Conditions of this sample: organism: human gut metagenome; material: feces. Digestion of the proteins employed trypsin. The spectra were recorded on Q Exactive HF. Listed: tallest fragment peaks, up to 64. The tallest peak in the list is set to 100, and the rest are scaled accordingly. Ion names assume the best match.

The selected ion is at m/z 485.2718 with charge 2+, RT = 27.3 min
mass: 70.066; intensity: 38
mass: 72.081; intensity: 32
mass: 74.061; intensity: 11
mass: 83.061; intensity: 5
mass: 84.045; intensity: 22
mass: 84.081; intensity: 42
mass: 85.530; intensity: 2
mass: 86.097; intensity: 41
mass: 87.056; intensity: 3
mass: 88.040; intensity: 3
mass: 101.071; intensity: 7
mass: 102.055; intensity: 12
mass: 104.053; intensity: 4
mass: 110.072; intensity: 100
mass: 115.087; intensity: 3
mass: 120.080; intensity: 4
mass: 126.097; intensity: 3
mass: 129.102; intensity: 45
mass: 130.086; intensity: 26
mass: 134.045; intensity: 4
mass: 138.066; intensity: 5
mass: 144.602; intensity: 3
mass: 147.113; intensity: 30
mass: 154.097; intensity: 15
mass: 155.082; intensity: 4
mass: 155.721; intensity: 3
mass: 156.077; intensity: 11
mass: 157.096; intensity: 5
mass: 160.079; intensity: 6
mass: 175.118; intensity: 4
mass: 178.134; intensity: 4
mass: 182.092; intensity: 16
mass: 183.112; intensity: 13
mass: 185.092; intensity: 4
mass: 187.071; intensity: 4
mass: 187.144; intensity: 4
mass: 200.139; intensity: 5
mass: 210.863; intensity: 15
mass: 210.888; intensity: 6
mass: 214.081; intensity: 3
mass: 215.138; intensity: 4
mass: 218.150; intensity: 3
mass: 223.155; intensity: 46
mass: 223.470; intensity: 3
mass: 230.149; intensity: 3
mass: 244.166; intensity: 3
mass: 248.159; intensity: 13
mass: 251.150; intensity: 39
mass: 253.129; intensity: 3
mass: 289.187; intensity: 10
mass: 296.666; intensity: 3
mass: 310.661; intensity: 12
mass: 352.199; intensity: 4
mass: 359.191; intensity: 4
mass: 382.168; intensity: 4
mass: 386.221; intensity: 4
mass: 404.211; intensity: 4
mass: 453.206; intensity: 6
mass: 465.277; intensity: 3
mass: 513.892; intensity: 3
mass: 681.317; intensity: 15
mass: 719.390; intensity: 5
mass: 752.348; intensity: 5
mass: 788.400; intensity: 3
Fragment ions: y1 +K = 147.11, y2 +T = 248.16, y6 = 719.39, b2 +HL = 251.15, b3 +T = 352.20, b4 +L = 465.28, y1-H2O = 129.10, y1-NH3 = 130.09, y2-H2O = 230.15, y3-NH3 = 359.19, a2 = 223.16, internal-LT-CO = 187.14, internal-LT = 215.14, T immonium = 74.06, E-H2O immonium = 84.05, K-NH3 immonium = 84.08, L/I immonium = 86.10, Q immonium = 101.07, E immonium = 102.06, H immonium = 110.07
Best candidate: HLTLEQTK
Match probability: 0.90
Other candidates: none found
Modified residues: none; Elemental formula: C42H72N12O14; Theoretical neutral mass: 968.5291 Da; Matched intensity: 60%; Bond coverage: 5 of 7; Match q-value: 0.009; Neutral mass: 968.529 Da